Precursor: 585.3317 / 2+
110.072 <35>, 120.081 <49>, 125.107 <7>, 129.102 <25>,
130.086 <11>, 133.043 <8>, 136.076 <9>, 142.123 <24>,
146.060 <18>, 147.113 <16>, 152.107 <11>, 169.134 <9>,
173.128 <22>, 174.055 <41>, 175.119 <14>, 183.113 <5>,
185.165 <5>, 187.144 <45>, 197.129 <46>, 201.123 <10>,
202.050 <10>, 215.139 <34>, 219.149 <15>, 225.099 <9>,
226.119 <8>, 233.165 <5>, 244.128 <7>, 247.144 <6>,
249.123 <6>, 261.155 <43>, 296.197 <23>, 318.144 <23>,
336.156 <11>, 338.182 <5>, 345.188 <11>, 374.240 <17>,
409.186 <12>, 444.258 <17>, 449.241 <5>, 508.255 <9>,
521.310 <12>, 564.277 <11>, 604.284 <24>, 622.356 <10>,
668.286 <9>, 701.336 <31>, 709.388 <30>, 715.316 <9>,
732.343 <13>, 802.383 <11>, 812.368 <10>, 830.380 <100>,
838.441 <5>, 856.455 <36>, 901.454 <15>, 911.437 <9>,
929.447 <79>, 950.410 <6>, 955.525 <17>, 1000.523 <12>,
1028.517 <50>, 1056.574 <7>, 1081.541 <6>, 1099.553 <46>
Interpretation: LTVFSTFLNK
Certainty: 0.99
Not ruled out: none
PTMs: none | Calculated mass: 1168.6492 Da | Intensity explained: 38% | Observed mass: 1168.649 Da | Residues the ladder does not order: none
Ion assignments: immonium F = 120.081 | y_1-H2O+ = 129.102 | y_1-NH3+ = 130.086 | y_1+ = 147.113 | a_2+ = 187.144 | b_2-H2O+ = 197.129 | b_2+ = 215.139 | y_2-NH3+ = 244.128 | y_2+ = 261.155 | b_3-H2O+ = 296.197 | FST-H2O internal = 318.144 | FST internal = 336.156 | y_3+ = 374.240 | STFL internal = 449.241 | y_4+ = 521.310 | y_5+ = 622.356 | y_6+ = 709.388 | y_7-H2O+ = 838.441 | y_7+ = 856.455 | y_8+ = 955.525 | y_9+ = 1056.574

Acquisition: Organisms in this study: Spodoptera frugiperda and Trichoplusia ni. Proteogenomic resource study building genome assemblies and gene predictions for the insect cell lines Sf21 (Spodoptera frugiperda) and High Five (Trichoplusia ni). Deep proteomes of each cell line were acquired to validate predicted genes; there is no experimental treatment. Recorded for this sample: strain: Sf21; material: cells; extract: tryptic peptides, high pH reversed-phase prefractionated; method: MaxQuant Andromeda peak list, HCD FTMS. Proteins were proteolysed with trypsin. Fragment m/z values are singly charged equivalents where a charge could be assigned, and as recorded otherwise.